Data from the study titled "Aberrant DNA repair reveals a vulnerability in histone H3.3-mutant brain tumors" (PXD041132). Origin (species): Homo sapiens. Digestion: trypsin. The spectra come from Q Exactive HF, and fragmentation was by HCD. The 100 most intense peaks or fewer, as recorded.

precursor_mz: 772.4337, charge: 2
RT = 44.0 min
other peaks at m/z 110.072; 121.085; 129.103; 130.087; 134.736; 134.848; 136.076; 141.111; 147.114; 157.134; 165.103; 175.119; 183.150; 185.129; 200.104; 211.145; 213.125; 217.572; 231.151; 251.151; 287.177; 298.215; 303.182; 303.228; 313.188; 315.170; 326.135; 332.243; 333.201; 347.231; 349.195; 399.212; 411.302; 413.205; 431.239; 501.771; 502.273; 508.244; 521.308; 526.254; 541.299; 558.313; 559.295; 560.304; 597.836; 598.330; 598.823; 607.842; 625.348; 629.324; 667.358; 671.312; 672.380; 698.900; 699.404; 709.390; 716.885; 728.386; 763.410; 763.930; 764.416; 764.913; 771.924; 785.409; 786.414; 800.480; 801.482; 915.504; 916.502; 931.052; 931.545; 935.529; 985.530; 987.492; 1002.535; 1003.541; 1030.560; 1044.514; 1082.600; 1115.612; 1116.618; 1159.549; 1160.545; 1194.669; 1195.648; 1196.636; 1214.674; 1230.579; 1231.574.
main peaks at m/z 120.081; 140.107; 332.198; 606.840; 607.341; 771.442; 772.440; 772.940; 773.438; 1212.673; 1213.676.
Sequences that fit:
1. FK[Propionyl]PLSDKIQQQR (90%)
Elemental formula: C69H114N20O20
Theoretical neutral mass: 1542.8518 Da
Error: +0.7 ppm
Share of listed intensity explained: 71%
Backbone bonds with an ion: 10 of 11
From protein: Replication factor C subunit 4 (RFC4, P35249)
Location: 199-210
Species: Homo sapiens
Ions assigned: 120.08: imm(F); 121.09: imm(F)+i; 175.12: y1; 183.15: PL-28 internal; 211.15: PL internal; 315.17: b2-17; 332.20: b2; 333.20: b2+i; 413.21: PLSD internal; 431.24: y3; 501.77: y8^2; 502.27: y8^2+i; 541.30: PLSDK internal; 558.31: y9^2; 559.30: y4; 597.84: y10-18^2; 598.33: y10-17^2; 606.84: y10^2; 607.34: y10^2+i; 607.84: y10^2+2i; 672.38: y5; 698.90: y11^2; 699.40: y11^2+i; 772.44: prec^2; 772.94: prec^2+i; 773.44: prec^2+2i; 800.48: y6; 801.48: y6+i; 915.50: y7; 916.50: y7+i; 1002.54: y8; 1003.54: y8+i; 1115.61: y9; 1116.62: y9+i; 1194.67: y10-18; 1195.65: y10-17; 1212.67: y10; 1213.68: y10+i; 1214.67: y10+2i